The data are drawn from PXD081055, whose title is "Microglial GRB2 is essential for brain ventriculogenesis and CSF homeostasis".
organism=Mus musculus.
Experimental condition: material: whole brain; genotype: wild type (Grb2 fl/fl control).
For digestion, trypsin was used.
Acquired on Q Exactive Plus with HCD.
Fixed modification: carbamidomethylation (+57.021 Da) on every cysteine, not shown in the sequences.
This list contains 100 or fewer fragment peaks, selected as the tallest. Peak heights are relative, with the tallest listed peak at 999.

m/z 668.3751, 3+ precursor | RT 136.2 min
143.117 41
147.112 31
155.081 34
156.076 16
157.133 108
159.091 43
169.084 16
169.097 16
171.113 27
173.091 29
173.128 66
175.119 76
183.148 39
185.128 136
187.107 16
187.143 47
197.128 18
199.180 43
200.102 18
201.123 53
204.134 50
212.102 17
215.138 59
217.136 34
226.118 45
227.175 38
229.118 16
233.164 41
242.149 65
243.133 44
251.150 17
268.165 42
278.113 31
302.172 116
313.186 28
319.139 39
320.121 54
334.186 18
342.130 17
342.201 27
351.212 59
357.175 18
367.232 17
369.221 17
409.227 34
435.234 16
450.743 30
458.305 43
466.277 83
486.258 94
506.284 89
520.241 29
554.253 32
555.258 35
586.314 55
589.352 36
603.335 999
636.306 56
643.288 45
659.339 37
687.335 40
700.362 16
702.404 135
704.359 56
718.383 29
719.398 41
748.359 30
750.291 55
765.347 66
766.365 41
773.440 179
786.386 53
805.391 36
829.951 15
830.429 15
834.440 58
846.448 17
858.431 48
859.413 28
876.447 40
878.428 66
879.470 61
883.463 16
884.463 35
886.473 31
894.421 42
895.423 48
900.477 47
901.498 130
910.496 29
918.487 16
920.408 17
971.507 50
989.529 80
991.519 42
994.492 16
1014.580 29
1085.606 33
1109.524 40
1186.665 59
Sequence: LALENYITALQAVPPRPH (99%)
Modified residues: none
Elemental formula: C92H147N25O25
Matched intensity: 54%
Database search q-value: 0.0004
From protein: Amyloid-beta precursor protein (App, P12023)
Observed mass: 2002.103 Da
Residues whose order the peaks leave open: L1-A2, L3-Y6, R16-P17
Fragment annotation: 156.076 is y1; 409.227 is y3; 506.284 is y4; 603.335 is y5; 302.172 is y5(2+); 702.404 is y6; 773.440 is y7; 901.498 is y8; 1014.580 is y9; 1186.665 is y11; 185.128 is b2; 704.359 is b6; 918.487 is b8; 989.529 is b9; 884.463 is y8-NH3; 687.335 is b6-NH3; 900.477 is b8-H2O; 157.133 is a2; 143.117 is int AV-CO; 155.081 is int TA-H2O; 171.113 is int AV; 173.091 is int TA; 187.143 is int IT-CO; 197.128 is int VP; 200.102 is int QA; 215.138 is int IT; 242.149 is int LQ; 243.133 is int LE; 268.165 is int AVP; 278.113 is int NY; 313.186 is int ALQ; 351.212 is int PPR; 357.175 is int LEN; 520.241 is int LENY